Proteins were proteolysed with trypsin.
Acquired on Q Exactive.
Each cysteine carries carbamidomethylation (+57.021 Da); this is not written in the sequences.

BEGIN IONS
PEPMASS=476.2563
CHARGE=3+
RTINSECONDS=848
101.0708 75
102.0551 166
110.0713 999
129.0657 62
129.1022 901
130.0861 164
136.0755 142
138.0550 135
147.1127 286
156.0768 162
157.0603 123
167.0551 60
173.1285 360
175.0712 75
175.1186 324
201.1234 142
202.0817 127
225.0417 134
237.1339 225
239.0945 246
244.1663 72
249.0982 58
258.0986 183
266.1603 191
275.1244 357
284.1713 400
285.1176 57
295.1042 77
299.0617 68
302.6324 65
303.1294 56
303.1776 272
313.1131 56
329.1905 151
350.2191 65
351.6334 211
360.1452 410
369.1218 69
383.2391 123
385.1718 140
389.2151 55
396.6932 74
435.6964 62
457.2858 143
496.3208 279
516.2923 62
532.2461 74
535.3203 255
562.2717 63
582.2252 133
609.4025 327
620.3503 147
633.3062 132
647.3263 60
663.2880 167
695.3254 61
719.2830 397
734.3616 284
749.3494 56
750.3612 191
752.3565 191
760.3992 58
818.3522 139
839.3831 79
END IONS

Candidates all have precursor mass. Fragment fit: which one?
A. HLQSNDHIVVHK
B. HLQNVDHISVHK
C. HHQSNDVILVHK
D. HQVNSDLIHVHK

Answer: C, HHQSNDVILVHK. Matched fragment ions of the b and y series: 3 for A, 3 for B, 10 for C and 3 for D.

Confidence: confident, 99%
Labelled peaks:
m/z 110.0713: immonium H
m/z 129.1022: y1-H2O
m/z 360.1452: b6²⁺
m/z 284.1713: y2
m/z 719.2830: b6
m/z 275.1244: b2
m/z 609.4025: y5
m/z 147.1127: y1
m/z 496.3208: y4
m/z 351.6334: b6-NH3²⁺
m/z 266.1603: y2-H2O
m/z 130.0861: y1-NH3
m/z 385.1718: b3-H2O
m/z 818.3522: b7
m/z 383.2391: y3
m/z 101.0708: immonium Q
m/z 350.2191: LVH internal
m/z 302.6324: b5²⁺